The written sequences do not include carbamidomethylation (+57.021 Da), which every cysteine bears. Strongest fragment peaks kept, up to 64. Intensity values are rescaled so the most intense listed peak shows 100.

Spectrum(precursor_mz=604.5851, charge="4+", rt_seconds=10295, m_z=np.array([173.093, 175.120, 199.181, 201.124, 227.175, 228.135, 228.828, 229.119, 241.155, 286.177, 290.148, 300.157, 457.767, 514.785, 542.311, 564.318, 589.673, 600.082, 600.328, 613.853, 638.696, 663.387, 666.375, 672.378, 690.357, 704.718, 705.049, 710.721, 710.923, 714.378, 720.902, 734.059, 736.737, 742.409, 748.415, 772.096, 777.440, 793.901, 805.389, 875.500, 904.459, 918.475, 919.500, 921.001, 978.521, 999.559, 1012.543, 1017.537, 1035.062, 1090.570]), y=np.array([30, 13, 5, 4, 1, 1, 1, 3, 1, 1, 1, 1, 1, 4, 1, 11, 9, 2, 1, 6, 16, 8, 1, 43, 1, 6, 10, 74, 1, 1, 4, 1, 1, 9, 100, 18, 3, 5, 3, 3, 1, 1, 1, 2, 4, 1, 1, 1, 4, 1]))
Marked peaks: 173.09 b2 | 175.12 y1 | 199.18 internal IL-CO | 201.12 internal LD-CO | 227.18 internal IL | 229.12 internal LD | 286.18 b3 | 290.15 y2 | 300.16 internal ALD | 457.77 y8 2+ | 514.79 y9 2+ | 542.31 y4-NH3 | 564.32 y10 2+ | 589.67 y16 3+ | 600.08 precursor-H2O 4+ | 600.33 precursor-NH3 4+ | 613.85 y11 2+ | 638.70 y17 3+ | 663.39 y12 2+ | 672.38 y18 3+ | 710.72 y19 3+ | 720.90 y13 2+ | 748.42 y20 3+ | 772.10 y21 3+ | 777.44 y14 2+ | 875.50 y16-NH3 2+ | 999.56 y18-NH3 2+
Call: TALDTFGRIDVVVNNAGILRDR
Match probability: 0.99
Modifications: none; Monoisotopic mass: 2414.3030 Da; Backbone bonds with an ion: 15 of 21; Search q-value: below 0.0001; From protein: Peroxisomal multifunctional enzyme type 2 (Hsd17b4, P51660); Position in protein: 85-106; Species: Mus musculus; Measured neutral mass: 2414.311 Da

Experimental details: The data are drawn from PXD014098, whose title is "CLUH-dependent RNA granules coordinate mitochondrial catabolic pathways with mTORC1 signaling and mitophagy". The origin of the sample is Mus musculus. Experimental condition: material: primary hepatocytes; genotype: liver-specific Cluh knockout. The enzyme used for digestion was trypsin. Tandem mass spectra were obtained on Q Exactive by means of HCD fragmentation.